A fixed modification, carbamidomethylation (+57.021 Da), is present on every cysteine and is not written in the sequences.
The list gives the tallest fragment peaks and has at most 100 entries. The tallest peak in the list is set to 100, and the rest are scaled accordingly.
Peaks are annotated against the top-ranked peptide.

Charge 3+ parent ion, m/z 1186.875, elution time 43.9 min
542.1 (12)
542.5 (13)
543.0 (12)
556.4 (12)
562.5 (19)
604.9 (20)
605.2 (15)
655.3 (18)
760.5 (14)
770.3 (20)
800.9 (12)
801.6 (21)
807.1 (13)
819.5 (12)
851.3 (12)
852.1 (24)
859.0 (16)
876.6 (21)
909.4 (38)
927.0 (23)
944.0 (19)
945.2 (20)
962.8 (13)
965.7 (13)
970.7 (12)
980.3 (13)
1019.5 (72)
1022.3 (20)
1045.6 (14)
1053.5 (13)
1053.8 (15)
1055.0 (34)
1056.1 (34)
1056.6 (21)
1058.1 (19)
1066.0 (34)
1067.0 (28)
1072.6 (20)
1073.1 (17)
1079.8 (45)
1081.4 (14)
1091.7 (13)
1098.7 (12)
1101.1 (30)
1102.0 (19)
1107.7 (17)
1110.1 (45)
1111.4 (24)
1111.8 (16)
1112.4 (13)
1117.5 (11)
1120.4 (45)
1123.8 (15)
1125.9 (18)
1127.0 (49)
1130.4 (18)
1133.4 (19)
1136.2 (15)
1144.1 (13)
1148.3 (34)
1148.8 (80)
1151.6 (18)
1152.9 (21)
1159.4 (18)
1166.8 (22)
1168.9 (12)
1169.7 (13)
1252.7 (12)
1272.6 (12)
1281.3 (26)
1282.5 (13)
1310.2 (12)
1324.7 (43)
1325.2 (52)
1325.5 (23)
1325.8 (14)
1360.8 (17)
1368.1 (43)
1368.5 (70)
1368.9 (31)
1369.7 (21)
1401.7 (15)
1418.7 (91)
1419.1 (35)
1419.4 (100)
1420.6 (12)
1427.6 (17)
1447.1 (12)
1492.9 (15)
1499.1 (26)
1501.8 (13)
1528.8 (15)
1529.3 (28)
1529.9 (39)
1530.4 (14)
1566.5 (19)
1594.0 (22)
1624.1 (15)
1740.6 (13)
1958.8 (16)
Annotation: y10++ (556.4), y11++ (604.9), y17++ (944.0), y19++ (1022.3), y20++ (1066.0), y21++ (1101.1), y24++ (1281.3), y25++ (1324.7), y26++ (1368.5), y27++ (1418.7), y29++ (1528.8), y29+++ (1019.5), b20 (1958.8), b29++ (1499.1), b6-H2O (542.1), b20++ or b10-H2O (980.3)
What it could be:
#1 ESGTQGYTSSWSSASGVANTYQTPHSEPVATENK, probability 0.90
Calculated monoisotopic mass: 3557.5819 Da
Explained intensity: 22%
Bond coverage: 13 of 33
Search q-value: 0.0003
Observed mass: 3557.603 Da

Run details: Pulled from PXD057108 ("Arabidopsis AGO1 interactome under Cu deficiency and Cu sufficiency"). Origin (species): Arabidopsis thaliana. Experimental condition: strain: Col-0; material: seedlings; time: 12 days growth; extract: Strep-Tactin affinity purification of TST-AGO1 complexes. The protease used was trypsin. The spectra come from Orbitrap Fusion, and fragmentation was by CID. Low-resolution MS/MS; allow 0.5 m/z on fragment masses.